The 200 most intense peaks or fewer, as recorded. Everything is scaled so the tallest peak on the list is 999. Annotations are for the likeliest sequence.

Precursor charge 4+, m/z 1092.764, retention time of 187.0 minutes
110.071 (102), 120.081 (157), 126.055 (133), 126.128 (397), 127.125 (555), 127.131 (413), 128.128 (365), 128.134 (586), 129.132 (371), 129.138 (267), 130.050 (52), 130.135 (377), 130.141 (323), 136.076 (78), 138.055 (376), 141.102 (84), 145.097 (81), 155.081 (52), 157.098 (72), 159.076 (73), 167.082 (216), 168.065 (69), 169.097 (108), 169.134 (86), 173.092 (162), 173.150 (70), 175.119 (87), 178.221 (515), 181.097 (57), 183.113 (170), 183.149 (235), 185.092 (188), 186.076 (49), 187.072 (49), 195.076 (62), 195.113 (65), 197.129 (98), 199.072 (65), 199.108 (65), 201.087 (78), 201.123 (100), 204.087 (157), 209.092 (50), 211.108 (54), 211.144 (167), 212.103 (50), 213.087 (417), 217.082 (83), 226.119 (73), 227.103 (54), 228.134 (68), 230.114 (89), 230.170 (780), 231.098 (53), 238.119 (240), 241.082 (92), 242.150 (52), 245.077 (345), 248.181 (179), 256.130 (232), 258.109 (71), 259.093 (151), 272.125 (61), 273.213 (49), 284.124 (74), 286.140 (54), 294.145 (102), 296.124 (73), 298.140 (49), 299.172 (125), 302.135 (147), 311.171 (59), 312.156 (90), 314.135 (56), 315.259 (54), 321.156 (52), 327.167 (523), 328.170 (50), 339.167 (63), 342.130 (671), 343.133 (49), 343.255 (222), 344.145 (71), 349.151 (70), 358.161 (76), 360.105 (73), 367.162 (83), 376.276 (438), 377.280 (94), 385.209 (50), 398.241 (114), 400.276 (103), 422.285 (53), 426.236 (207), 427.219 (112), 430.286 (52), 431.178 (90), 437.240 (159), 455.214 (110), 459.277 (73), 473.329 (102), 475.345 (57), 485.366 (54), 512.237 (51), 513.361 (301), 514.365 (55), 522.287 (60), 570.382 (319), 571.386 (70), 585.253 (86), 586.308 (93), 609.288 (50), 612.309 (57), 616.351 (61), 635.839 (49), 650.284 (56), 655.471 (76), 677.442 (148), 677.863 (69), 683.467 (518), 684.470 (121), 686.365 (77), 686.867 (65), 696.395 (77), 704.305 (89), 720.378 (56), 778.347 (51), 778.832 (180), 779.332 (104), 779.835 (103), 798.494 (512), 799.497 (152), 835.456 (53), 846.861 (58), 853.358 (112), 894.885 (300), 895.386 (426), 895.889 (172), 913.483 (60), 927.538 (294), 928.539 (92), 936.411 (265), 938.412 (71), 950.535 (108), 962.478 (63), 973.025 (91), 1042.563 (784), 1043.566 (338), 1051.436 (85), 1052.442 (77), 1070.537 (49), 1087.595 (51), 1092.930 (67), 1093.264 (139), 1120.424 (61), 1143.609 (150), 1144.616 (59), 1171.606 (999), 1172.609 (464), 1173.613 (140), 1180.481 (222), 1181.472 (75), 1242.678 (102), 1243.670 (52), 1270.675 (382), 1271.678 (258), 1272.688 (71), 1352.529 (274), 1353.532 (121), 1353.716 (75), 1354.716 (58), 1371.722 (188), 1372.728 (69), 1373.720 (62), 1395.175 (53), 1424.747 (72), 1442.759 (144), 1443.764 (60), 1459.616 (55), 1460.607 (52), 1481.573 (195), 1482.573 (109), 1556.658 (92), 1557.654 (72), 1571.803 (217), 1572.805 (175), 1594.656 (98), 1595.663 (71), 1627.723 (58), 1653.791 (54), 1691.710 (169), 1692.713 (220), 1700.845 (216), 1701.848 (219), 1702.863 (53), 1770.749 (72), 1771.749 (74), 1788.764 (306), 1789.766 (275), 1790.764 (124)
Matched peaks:
778.347 y6
936.411 y8 +AS
1051.436 y9 +D
1180.481 y10 +E
1352.529 y12 +GD
1481.573 y13 +E
1594.656 y14 +L
1691.710 y15 +P
1788.764 y16 +P
894.885 y16^2+
343.255 b1 +[TMT6plex]-L
400.276 b2 +G
513.361 b3 +L
570.382 b4 +G
683.467 b5 +I
798.494 b6 +D
927.538 b7 +E
1042.563 b8 +D
1171.606 b9 +E
1270.675 b10 +V
1371.722 b11 +T
1442.759 b12 +A
1571.803 b13 +E
1700.845 b14 +E
344.145 y3-18
1770.749 y16-18
1353.716 b11-18
1424.747 b12-18
315.259 a1
485.366 a3
655.471 a5
1143.609 a9
1242.678 a10
212.103 int SAA-18
228.134 int GLG
230.114 int SAA
238.119 int PSA-18
242.150 int AAV
256.130 int PSA
284.124 int TAE-18
286.140 int GID
296.124 int EPS-18
302.135 int TAE
312.156 int VPD
314.135 int EPS
327.167 int PSAA
342.130 int PDE
358.161 int IDE
360.105 int DED
426.236 int PSAAV
431.178 int TAEE
437.240 int EIPP
455.214 int PDEI
512.237 int PLEGD
609.288 int PPLEGD
230.170 intact tag
126.128 reporter
127.125 reporter
127.131 reporter
128.128 reporter
128.134 reporter
129.132 reporter
129.138 reporter
130.135 reporter
130.141 reporter
328.170 int PSAA M+1
343.133 int PDE M+1
514.365 b3 M+1
571.386 b4 M+1
684.470 b5 M+1
799.497 b6 M+1
895.386 y16^2+ M+1
895.889 y16^2+ M+2
928.539 b7 M+1
1043.566 b8 M+1
1052.442 y9 M+1
1144.616 a9 M+1
1172.609 b9 M+1
1173.613 b9 M+2
1271.678 b10 M+1
1272.688 b10 M+2
1353.532 y12 M+1
1354.716 b11-18 M+1
1372.728 b11 M+1
1373.720 b11 M+2
1443.764 b12 M+1
1482.573 y13 M+1
1572.805 b13 M+1
1595.663 y14 M+1
1692.713 y15 M+1
1701.848 b14 M+1
1702.863 b14 M+2
1771.749 y16-18 M+1
1789.766 y16 M+1
1790.764 y16 M+2
Best candidate: [TMT6plex]-LGLGIDEDEVTAEEPSAAVPDEIPPLEGDEDASRMEEVD
Conf.: 0.99
Competing matches: n/a
Modifications: a TMT 6/10/11-plex tag on the N-terminus
Elemental formula: C181[13C]4H292N43[15N]O75S
Cleavages seen: 23 of 38
Taxon: Mus musculus
Neutral mass: 4367.027 Da

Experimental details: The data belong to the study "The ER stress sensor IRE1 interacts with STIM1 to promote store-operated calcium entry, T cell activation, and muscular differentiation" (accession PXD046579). The origin of the sample is Mus musculus. Conditions of this sample: strain: mouse embryonic fibroblasts; material: cells; medium: 25 mM glucose medium; extract: Fe-NTA phosphopeptide enrichment; mixed genotypes: IRE1 knockout and IRE1 knockout with IRE1-HA re-expression. The sample was digested using trypsin. Acquisition: HCD on Orbitrap Fusion Lumos.